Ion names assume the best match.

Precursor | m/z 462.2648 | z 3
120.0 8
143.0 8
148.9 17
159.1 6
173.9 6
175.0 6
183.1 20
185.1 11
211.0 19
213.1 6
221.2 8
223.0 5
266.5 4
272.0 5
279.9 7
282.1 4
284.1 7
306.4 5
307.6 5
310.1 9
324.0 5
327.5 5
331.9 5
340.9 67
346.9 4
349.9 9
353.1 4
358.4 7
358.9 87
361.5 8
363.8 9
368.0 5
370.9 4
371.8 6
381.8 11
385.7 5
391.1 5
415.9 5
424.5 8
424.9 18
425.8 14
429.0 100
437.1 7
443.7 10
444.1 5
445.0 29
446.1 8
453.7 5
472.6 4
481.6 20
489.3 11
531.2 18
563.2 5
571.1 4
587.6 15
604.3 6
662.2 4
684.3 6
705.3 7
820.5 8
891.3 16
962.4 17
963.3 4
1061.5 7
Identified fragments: 489.3 is y4 | 604.3 is y5 | 705.3 is y6 | 353.1 is y6^2 | 820.5 is y7 | 891.3 is y8 | 962.4 is y9 | 481.6 is y9^2 | 1061.5 is y10 | 531.2 is y10^2 | 587.6 is y11^2 | 424.9 is y12^3 | 211.0 is b2 | 324.0 is b3 | 340.9 is b7^2 | 183.1 is a2 | 963.3 is y9 M+1
Possible identities:
* IPLVAADTDSVKR: very high
PTMs: none
Chemical formula: C60H105N17O20
Error: +0.3 ppm
Explained intensity: 34%
Bond coverage: 9 of 12
Precursor neutral mass: 1383.773 Da
Residues whose order the peaks leave open: S10-R13

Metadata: Taxonomy: Cupriavidus necator H16. The sample: strain: H16 (ATCC 17699); material: cell pellet; medium: defined minimal medium DSM 55 modified. The sample was digested using trypsin. Acquisition was done on Orbitrap Fusion Lumos. Expect fragment mass errors of up to 0.5 m/z.